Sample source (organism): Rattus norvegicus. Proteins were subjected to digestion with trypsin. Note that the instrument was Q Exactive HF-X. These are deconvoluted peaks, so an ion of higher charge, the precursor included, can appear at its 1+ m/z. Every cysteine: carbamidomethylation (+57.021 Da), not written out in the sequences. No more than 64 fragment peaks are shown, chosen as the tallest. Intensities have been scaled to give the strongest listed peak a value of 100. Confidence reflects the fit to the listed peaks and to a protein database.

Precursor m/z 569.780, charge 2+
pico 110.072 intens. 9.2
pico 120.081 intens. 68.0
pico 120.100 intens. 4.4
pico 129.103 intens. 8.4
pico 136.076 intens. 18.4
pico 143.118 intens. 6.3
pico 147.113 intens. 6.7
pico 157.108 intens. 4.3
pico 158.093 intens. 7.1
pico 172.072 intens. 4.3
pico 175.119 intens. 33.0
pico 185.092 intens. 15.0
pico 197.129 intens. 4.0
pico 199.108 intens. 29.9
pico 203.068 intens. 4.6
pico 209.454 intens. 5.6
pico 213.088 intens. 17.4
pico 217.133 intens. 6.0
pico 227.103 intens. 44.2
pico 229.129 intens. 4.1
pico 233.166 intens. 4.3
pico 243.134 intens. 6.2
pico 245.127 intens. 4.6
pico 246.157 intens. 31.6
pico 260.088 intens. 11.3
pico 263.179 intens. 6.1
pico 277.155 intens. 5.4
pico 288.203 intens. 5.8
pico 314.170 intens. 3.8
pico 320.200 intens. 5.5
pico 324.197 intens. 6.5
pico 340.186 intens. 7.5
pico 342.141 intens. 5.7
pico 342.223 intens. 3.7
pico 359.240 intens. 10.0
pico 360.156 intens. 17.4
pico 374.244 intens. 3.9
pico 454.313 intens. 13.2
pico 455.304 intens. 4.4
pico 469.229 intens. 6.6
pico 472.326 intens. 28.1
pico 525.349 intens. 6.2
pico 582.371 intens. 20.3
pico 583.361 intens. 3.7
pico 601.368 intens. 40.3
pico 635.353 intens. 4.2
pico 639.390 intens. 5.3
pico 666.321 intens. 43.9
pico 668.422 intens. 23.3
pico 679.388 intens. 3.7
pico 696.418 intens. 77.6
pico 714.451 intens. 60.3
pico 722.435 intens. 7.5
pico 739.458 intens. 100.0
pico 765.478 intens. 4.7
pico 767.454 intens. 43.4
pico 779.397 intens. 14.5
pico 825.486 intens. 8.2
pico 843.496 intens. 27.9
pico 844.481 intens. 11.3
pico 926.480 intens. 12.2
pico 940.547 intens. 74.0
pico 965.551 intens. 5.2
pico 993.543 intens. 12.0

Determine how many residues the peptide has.
The peptide has 10 residues.

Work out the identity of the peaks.
Imm-F 120.081; y1-H2O 157.108; y1-NH3 158.093; y1 175.119; a2 185.092; b2 213.088; y2-NH3 229.129; y2 246.157; b3-H2O 342.141; b3 360.156; y6 666.321; y7 779.397; y8 926.480

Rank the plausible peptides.
DPFLGFTDAR
Match confidence: very strong, 99%
Could also be: none

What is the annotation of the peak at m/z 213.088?
The ion b2 accounts for m/z 213.088: the first 2 residues (DP), charge 1+.